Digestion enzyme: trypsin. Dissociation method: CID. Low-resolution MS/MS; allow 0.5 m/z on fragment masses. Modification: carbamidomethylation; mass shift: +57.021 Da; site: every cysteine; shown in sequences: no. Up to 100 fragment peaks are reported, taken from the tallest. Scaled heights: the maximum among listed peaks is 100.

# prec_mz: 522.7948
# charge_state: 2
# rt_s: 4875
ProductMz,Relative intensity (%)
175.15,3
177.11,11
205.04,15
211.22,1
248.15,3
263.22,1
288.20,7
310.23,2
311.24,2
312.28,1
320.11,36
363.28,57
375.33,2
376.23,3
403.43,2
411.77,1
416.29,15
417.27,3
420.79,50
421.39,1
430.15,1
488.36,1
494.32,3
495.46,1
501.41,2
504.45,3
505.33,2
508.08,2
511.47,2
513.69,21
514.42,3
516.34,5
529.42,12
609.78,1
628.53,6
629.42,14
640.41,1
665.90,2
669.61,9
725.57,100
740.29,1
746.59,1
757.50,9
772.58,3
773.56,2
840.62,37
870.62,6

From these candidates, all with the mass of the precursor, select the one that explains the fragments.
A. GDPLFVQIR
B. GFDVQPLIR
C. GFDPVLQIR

Answer: C

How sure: 0.99
Fragment ions: 175.15 y1 | 288.20 y2 | 416.29 y3 | 529.42 y4 | 628.53 y5 | 725.57 y6 | 363.28 y6^2 | 840.62 y7 | 420.79 y7^2 | 494.32 y8^2 | 205.04 b2 | 320.11 b3 | 417.27 b4 | 516.34 b5 | 629.42 b6 | 757.50 b7 | 870.62 b8 | 177.11 a2 | 513.69 precursor-H2O^2